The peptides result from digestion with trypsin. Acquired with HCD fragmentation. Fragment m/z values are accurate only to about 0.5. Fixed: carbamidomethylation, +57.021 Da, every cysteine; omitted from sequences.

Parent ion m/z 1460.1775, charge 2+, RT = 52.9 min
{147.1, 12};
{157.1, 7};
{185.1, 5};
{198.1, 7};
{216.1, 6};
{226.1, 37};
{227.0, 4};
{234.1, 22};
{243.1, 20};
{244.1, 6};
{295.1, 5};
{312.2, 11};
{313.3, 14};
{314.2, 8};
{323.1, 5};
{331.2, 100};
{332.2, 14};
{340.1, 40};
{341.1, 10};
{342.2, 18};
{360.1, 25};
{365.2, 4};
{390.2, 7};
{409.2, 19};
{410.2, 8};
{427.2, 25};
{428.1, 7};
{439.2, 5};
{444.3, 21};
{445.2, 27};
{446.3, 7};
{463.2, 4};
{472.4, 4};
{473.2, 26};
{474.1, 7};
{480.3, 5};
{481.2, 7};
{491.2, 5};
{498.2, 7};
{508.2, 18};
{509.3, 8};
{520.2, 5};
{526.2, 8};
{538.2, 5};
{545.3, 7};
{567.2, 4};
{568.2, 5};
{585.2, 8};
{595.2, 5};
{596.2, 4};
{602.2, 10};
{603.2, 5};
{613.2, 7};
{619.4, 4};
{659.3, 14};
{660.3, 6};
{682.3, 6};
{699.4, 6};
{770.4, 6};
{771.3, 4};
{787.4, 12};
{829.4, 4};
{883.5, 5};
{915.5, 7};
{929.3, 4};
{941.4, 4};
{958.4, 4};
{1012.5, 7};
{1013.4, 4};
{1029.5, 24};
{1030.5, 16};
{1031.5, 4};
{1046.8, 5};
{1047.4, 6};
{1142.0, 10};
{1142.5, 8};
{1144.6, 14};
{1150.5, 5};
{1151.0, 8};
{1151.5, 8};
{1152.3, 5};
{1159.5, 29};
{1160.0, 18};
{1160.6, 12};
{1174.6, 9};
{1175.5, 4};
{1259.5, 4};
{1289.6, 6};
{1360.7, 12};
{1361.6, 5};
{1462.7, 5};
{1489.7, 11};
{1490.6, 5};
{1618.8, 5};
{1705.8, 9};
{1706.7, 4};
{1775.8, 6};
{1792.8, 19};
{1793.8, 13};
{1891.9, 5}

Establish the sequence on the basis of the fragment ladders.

The 2+ precursor ion, m/z 1460.1775, has neutral mass 2918.340 Da.

From a start of water plus a proton (19.018), the y ions read from the C-terminal end:
y1 147.1: +128.1 = K/Q
y2 234.1: +87.0 = S
y3 331.2: +97.1 = P
y4 444.3: +113.1 = L/I
y5 545.3: +101.0 = T
y6 659.3: +114.0 = N
y7 787.4: +128.1 = K/Q
y8 915.5: +128.1 = K/Q
y9 1029.5: +114.0 = N
y10 1144.6: +115.1 = D
y11 1259.5: +114.9 = D
y12 1360.7: +101.2 = T
y13 1489.7: +129.0 = E
y14 1618.8: +129.1 = E
y15 1705.8: +87.0 = S
y16 1792.8: +87.0 = S
y17 1891.9: +99.1 = V
What remains between the final y ion and the whole peptide (MH+)? 1027.4 = a gap of unknown composition

b series, reading in from the N-terminus, initial value a proton (1.007):
b(n) 360.1: +359.1 = a gap of unknown composition
b(n) 473.2: +113.1 = L/I
b(n) 602.2: +129.0 = E
b(n) 699.4: +97.2 = P
b(n) 941.4: +242.0 = perhaps E + L/I, or K/Q + N (order unknown)

b 941.4 plus y 1891.9 differs from the neutral mass plus two protons by 87.1 = S

So far the sequence reads [359.1 Da]LEP[242.0 Da]SVSSEETDDN(K/Q)(K/Q)NTLPS(K/Q), with masses in place of the unread parts. Read L as L or I.

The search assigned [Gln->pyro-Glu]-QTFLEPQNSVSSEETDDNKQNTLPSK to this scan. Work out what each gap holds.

359.1 Da is [Gln->pyro-Glu]-QTF, whose residues add up to 359.148.
242.0 Da is QN, whose residues add up to 242.102.
Whole peptide: calculated 2918.342 Da, measured 2918.340.

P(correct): 0.99
Matched peaks:
m/z 331.2: y(3)
m/z 1159.5: y(21)(2+)
m/z 445.2: a(4)
m/z 473.2: b(4)
m/z 360.1: b(3)
m/z 427.2: y(4)-NH3
m/z 1029.5: y(9)
m/z 234.1: y(2)
m/z 444.3: y(4)
m/z 1792.8: y(16)
m/z 342.2: b(3)-H2O
m/z 1030.5: y(9)+i
m/z 313.3: y(3)-H2O
m/z 1144.6: y(10)
m/z 659.3: y(6)
m/z 1793.8: y(16)+i
m/z 1360.7: y(12)
m/z 787.4: y(7)
m/z 147.1: y(1)
m/z 1489.7: y(13)
m/z 602.2: b(5)
m/z 1705.8: y(15)
m/z 585.2: b(5)-NH3
m/z 1012.5: y(9)-NH3
m/z 915.5: y(8)
m/z 428.1: y(4)-NH3+i
m/z 545.3: y(5)
m/z 474.1: b(4)+i
m/z 699.4: b(6)
m/z 682.3: b(6)-NH3
m/z 216.1: y(2)-H2O
m/z 770.4: y(7)-NH3
m/z 660.3: y(6)+i
m/z 1361.6: y(12)+i
m/z 185.1: a(2)
m/z 1490.6: y(13)+i
m/z 1891.9: y(17)
m/z 1618.8: y(14)
m/z 603.2: b(5)+i
m/z 1259.5: y(11)
m/z 941.4: b(8)
m/z 1013.4: y(9)-NH3+i
m/z 1706.7: y(15)+i